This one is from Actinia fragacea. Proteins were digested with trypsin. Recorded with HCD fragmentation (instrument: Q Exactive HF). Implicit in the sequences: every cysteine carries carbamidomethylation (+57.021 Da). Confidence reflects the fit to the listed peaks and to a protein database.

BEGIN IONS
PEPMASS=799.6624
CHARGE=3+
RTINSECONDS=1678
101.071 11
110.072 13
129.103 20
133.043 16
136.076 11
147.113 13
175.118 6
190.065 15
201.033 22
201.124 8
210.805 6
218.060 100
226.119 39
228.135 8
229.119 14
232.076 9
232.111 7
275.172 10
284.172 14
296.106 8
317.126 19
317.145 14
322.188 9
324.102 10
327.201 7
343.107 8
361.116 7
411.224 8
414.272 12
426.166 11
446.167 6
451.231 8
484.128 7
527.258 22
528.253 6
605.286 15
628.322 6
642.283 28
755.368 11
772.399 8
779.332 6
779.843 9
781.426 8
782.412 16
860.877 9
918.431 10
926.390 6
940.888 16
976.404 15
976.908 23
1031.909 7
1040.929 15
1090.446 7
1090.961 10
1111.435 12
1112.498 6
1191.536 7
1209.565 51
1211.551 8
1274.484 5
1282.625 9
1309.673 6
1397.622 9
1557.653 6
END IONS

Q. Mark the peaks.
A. y1 (147.113); y2 (284.172); y4 (527.258); y5 (642.283); y6 (755.368); y7 (918.431); y8(2+) (528.253); y9 (1112.498); y10 (1209.565); y10(2+) (605.286); y12 (1397.622); y13 (1557.653); y13(2+) (779.332); y14(2+) (860.877); y15(2+) (940.888); y16(2+) (976.404); y17(2+) (1040.929); y18(2+) (1090.446); b2 (218.060); b3 (317.126); b4 (446.167); y1-H2O (129.103); y10-H2O (1191.536); y17-H2O(2+) (1031.909); a2 (190.065); internal VE-CO (201.124); internal VE (229.119); internal AC (232.076); internal CY-CO (296.106); internal CY (324.102); internal EAC-H2O (343.107); internal EAC (361.116); H immonium (110.072); C(cam) immonium (133.043); Y immonium (136.076); y16(2+)+i (976.908)

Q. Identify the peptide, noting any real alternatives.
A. GCVEACYCSTPGHYLN[+0.9840]NEHK (prob. 95%)

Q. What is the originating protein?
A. Mucin-5AC-like (LOC116293413, A0A6P8HLS4, Actinia tenebrosa), residues 1236 to 1255.

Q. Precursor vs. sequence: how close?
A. Using the theoretical m/z of 799.6613, one obtains an error of +1.4 ppm.